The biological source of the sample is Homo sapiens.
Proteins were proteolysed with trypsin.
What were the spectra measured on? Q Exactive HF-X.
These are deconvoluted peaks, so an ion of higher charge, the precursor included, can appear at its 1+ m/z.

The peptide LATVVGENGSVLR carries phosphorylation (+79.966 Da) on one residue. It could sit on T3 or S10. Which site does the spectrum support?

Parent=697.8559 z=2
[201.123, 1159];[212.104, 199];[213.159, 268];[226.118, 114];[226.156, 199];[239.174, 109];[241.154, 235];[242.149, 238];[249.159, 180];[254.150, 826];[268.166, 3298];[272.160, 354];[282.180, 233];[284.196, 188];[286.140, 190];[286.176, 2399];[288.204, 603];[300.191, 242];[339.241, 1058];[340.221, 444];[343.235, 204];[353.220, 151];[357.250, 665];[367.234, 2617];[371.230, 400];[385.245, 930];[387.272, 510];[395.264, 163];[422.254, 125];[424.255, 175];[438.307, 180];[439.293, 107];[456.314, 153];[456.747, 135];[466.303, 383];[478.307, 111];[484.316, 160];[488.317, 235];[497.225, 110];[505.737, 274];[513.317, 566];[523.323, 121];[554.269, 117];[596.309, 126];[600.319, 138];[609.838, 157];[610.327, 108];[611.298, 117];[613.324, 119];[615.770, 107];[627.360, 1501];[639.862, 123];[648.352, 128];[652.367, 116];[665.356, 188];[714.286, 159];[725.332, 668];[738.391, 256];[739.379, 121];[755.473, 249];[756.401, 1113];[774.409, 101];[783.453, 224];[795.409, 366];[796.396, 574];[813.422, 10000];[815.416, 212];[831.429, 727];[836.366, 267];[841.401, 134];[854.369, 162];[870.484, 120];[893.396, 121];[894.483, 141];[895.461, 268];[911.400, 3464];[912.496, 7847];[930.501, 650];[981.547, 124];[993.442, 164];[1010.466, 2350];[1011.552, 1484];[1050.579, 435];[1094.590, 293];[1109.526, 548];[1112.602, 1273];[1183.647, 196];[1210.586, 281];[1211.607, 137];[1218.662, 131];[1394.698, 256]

A fit to b3 at 286.176, y8 at 911.400 and y9 at 1010.466 is obtained with S10 and not with T3. S10 is the site: LATVVGENGS(ph)VLR.

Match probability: 99%
Fragment annotation:
ion	m/z
internal TV	201.123
internal VL	213.159
internal ATV-H2O	254.150
b3-H2O	268.166
internal ATV	272.160
internal TVV-H2O	282.180
internal VGE	286.140
b3	286.176
y2	288.204
internal TVV	300.191
a4	357.250
b4-H2O	367.234
internal ATVV	371.230
b4	385.245
y3	387.272
y9-H3PO4²⁺	456.747
b5-H2O	466.303
b5	484.316
y9-NH3²⁺	497.225
y9²⁺	505.737
y5-H3PO4	513.317
b6-H2O	523.323
y4	554.269
y5	611.298
y6-H3PO4	627.360
b7-H2O	652.367
y6	725.332
y7-H3PO4	756.401
y8-H3PO4	813.422
y7-H2O	836.366
y7	854.369
y8-H2O	893.396
y8	911.400
y9-H3PO4	912.496
y9-NH3	993.442
y9	1010.466
y10-H3PO4	1011.552
y10	1109.526
y11-H3PO4	1112.602
y12-H3PO4	1183.647
y11	1210.586
p	1394.698